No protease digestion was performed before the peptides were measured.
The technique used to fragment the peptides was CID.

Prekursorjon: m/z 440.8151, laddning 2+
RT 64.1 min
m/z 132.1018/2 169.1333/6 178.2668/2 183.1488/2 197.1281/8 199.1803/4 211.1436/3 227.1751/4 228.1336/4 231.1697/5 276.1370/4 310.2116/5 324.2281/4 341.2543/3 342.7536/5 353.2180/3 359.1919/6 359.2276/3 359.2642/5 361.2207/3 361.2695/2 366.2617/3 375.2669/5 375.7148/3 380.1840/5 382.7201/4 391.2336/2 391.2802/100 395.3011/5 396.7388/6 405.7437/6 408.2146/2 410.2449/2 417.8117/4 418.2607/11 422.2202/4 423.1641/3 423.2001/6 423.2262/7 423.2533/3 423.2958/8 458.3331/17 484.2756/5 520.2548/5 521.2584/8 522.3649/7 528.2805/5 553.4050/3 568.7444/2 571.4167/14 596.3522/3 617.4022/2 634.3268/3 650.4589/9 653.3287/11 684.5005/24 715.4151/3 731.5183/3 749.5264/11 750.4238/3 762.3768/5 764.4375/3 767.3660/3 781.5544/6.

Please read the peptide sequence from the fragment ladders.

The precursor is at m/z 440.8151, its charge is 2+, and its neutral mass is 879.616 Da.

y series, read from the C-terminus, beginning at water plus a proton (19.018):
y1 132.1018: +113.0840 = L/I
y2 231.1697: +99.0679 = V
y3 359.2642: +128.0945 = K
y4 458.3331: +99.0689 = V
y5 571.4167: +113.0836 = L/I
y6 684.5005: +113.0838 = L/I
y7 781.5544: +97.0539 = P
Remaining mass between the last y ion and MH+: 99.07 = V

b ladder from the N-terminus, baseline proton = 1.007:
b2 197.1281: +196.1208 = possibly P + V (order not shown)
b3 310.2116: +113.0835 = L/I
b4 423.2958: +113.0842 = L/I
b5 522.3649: +99.0691 = V
b6 650.4589: +128.0940 = K
b7 749.5264: +99.0675 = V
Subtract the last b ion from the whole peptide (MH+, less water): 113.09 = L/I

The spectrum is assigned to VPLLVKVI, calculated mass 879.616 Da. Telling L from I takes more than these masses.

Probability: 99%
Labelled peaks:
132.10: y1+
169.13: a2+
183.15: int. PL-CO
197.13: b2+
199.18: int. LL-CO
211.14: int. PL
227.18: int. LL
231.17: y2+
310.21: b3+
324.23: int. PLL
341.25: y3-H2O+
342.75: y6++
359.26: y3+
366.26: b7-H2O++
375.27: b7++
391.28: y7++
395.30: a4+
423.30: b4+
458.33: y4+
522.36: b5+
571.42: y5+
650.46: b6+
684.50: y6+
731.52: b7-H2O+
749.53: b7+
781.55: y7+